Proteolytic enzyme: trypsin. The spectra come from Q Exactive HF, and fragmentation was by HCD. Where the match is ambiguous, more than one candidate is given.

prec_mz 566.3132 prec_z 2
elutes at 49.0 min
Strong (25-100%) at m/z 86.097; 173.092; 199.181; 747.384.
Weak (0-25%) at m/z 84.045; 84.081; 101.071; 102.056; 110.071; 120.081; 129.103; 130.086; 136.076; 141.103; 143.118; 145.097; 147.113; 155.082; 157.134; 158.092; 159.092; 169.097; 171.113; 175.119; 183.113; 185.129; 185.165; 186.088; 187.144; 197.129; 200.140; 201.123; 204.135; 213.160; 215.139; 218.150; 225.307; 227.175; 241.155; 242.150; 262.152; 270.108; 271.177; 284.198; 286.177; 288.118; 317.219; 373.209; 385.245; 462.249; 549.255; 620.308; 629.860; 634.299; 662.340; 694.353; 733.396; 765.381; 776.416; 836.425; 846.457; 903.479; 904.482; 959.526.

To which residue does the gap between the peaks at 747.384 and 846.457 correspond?
Peak-to-peak difference 99.073; matches valine (V), residue mass 99.068.

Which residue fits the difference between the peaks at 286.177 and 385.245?
Spacing 99.068 -> valine (V), residue mass 99.068.

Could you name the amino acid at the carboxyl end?
Arginine [R].

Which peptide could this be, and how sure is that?
TALVIGDVMGR (prob. 99%)

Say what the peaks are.
immonium L/I 86.097
internal IG-CO 143.118
a2 145.097
b2-H2O 155.082
internal AL-CO 157.134
y1-NH3 158.092
internal IG 171.113
b2 173.092
y1 175.119
internal AL 185.129
internal LV-CO 185.165
internal LV 213.160
internal ALV 284.198
b3 286.177
b4 385.245
y4 462.249
y6 634.299
y7 747.384
y8 846.457